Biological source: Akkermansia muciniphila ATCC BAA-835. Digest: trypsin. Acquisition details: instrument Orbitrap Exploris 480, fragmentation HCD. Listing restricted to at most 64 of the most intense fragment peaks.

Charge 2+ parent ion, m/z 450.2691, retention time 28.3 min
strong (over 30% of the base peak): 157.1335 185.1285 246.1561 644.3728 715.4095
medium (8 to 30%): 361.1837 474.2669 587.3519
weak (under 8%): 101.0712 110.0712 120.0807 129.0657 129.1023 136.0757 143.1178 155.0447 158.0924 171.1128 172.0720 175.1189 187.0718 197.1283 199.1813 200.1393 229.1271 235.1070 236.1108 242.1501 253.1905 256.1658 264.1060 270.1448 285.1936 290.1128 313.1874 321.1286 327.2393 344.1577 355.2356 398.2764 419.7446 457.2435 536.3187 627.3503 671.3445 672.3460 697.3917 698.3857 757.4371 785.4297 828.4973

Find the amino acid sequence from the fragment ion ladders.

Neutral mass 898.524 Da (precursor m/z 450.2691, 2+).

y ladder, starting at 19.018 for water plus a proton, read from the C-terminus:
y1 175.1189: +156.1011 = R
y2 246.1561: +71.0372 = A
y3 361.1837: +115.0276 = D
y4 474.2669: +113.0832 = L/I
y5 587.3519: +113.0850 = L/I
y6 644.3728: +57.0209 = G
y7 715.4095: +71.0367 = A
y8 828.4973: +113.0878 = L/I
Difference between MH+ and the last y ion: 71.03 = A

b ladder from the N-terminus, baseline proton = 1.007:
b2 185.1285: +184.1212 = possibly A + L/I
b3 256.1658: +71.0373 = A
b4 313.1874: +57.0216 = G

The match is ALAGLLDAR (calculated mass 898.524 Da). The mass differences alone cannot distinguish L from I.

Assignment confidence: almost certain, 99%
Peak annotations:
  175.1189 y1 +R
  246.1561 y2 +A
  361.1837 y3 +D
  474.2669 y4 +L
  587.3519 y5 +L
  644.3728 y6 +G
  715.4095 y7 +A
  828.4973 y8 +L
  185.1285 b2 +AL
  256.1658 b3 +A
  313.1874 b4 +G
  158.0924 y1-NH3
  229.1271 y2-NH3
  344.1577 y3-NH3
  457.2435 y4-NH3
  627.3503 y6-NH3
  698.3857 y7-NH3
  157.1335 a2
  285.1936 a4
  101.0712 int(AG-CO)
  129.0657 int(AG)
  143.1178 int(GL-CO)
  171.1128 int(GL)
  187.0718 int(DA)
  242.1501 int(LAG)
  355.2356 int(LAGL)